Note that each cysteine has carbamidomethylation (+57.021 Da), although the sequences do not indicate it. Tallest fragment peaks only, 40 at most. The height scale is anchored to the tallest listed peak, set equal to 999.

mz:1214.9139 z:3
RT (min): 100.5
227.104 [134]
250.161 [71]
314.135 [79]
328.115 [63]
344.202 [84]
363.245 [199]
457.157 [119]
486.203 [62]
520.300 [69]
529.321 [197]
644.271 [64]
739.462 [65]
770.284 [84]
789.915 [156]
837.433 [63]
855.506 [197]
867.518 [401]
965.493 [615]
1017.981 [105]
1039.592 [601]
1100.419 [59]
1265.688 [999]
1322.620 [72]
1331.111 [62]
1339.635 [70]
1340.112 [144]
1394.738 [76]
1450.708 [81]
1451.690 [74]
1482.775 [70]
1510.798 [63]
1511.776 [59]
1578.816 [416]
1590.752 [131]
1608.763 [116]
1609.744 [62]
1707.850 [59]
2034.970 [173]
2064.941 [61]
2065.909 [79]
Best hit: SR[Label:13C(6)]IPS[Phospho]PLQPEMQGTPDDEPSEPEPSPSTLIYR[Label:13C(6)], highly likely, 90%
Modified residues: a heavy SILAC label on R2, phosphorylation on S5 and a heavy SILAC label on R32
Elemental formula: C141[13C]12H241N40O58PS
Calculated mass: 3641.6999 Da
Share of listed intensity explained: 91%
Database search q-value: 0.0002
Protein: Protein lin-37 homolog (LIN37, Q96GY3)
Residues: 178-209
Protein's organism: Homo sapiens
Measured neutral mass: 3641.720 Da
Peak assignments: PE internal at 227.104, b2 at 250.161, TPD internal at 314.135, PDD internal at 328.115, y2 at 344.202, b3 at 363.245, PDDE internal at 457.157, QPEM internal at 486.203, y9²⁺ at 520.300, b5-H3PO4 at 529.321, PEMQGT internal at 644.271, b7-H3PO4 at 739.462, y14²⁺ at 789.915, b7 at 837.433, y7 at 855.506, b8-H3PO4 at 867.518, b8 at 965.493, y18²⁺ at 1017.981, y9 at 1039.592, y11 at 1265.688, b11 at 1322.620, y24-NH3²⁺ at 1331.111, y24²⁺ at 1339.635, y12 at 1394.738, b12 at 1450.708, y26-NH3²⁺ at 1451.690, b14-H3PO4 at 1510.798, y14 at 1578.816, b14-H2O at 1590.752, b14 at 1608.763, y15 at 1707.850, y18 at 2034.970, b18 at 2064.941

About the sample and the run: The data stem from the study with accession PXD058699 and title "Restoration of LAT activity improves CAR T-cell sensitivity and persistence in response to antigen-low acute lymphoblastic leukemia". Sample source (organism): Homo sapiens. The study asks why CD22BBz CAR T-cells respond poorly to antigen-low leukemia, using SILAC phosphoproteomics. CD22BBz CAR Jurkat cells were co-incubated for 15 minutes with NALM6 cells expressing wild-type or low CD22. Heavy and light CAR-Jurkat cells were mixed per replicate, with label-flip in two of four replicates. Recorded for this sample: strain: Jurkat (CD22BBz CAR clone) co-incubated with NALM6; material: cells; time: 15 min co-incubation; extract: phosphopeptides (TiO2 and Fe-NTA enrichment); fraction: high pH fraction 11. The protease used was trypsin. For these measurements the instrument was Q Exactive HF-X and fragmentation was done by HCD.